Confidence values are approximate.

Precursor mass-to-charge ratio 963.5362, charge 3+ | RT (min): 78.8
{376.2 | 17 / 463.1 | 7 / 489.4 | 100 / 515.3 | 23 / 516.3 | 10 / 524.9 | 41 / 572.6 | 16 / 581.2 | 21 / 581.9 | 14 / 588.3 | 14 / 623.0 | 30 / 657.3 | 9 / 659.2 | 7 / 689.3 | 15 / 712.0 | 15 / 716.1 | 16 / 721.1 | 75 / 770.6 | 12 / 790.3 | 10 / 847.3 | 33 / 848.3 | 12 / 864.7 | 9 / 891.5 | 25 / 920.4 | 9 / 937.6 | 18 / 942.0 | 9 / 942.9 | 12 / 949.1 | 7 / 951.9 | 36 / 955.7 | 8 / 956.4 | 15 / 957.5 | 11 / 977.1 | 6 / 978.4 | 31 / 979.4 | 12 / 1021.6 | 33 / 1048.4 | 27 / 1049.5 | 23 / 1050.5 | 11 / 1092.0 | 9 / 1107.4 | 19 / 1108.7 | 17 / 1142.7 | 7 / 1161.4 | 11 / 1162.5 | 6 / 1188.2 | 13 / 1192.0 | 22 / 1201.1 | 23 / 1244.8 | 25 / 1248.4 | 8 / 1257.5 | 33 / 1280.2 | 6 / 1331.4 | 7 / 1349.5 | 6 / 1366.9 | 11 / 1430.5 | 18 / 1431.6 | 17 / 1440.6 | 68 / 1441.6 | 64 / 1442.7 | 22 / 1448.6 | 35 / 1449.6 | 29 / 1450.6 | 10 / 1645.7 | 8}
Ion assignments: 376.2 y1 +K(+229.16) | 588.3 y3 +VI | 689.3 y4 +T | 790.3 y5 +T | 847.3 y6 +G | 978.4 y7 +M | 1107.4 y8 +E | 623.0 y9(2+) +H | 1440.6 y11 +PV | 721.1 y11(2+) | 770.6 y12(2+) +V | 864.7 y14(2+) +ST | 657.3 y17(3+) +GAL | 1280.2 y23(2+) | 515.3 b3 +(+229.16)-TAI | 659.2 b5 +GS | 920.4 b7 +FN | 1048.4 b9 +GA | 524.9 b9(2+) | 1161.4 b10 +L | 1248.4 b11 +S | 1349.5 b12 +T | 1448.6 b13 +V | 891.5 b16(2+) +PVH | 955.7 b17(2+) +E | 1021.6 b18(2+) +M | 1201.1 b22(2+) | 1257.5 b23(2+) +I | 1331.4 b12-H2O | 1430.5 b13-H2O | 516.3 b3 iso1 | 848.3 y6 iso1 | 979.4 y7 iso1 | 1162.5 b10 iso1 | 1431.6 b13-H2O iso1 | 1441.6 y11 iso1 | 1449.6 b13 iso1
Likeliest peptide: (+229.16)-TAIGSFNGALSTVPVHEMGTTVIK(+229.16) (prob. 0.99)
Modified residues: a TMT 6/10/11-plex tag on the N-terminus and a TMT 6/10/11-plex tag on K24
Chemical formula: C123[13C]8H216N30[15N]2O38S
Calculated monoisotopic mass: 2887.5883 Da
Precursor mass error: -0.5 ppm
Cleavages seen: 18 of 23
Order not shown by the fragments: A2-I3, G4-S5, F6-N7, G8-A9, P14-V15

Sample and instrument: Taxonomy: Mus musculus. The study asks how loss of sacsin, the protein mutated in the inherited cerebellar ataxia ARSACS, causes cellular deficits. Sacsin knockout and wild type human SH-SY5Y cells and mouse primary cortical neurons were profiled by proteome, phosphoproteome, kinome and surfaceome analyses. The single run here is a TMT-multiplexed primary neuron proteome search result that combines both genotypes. Enzymatic digestion was performed using trypsin. Fragmentation by CID. Fragments were measured at unit resolution, so match them within 0.5 m/z.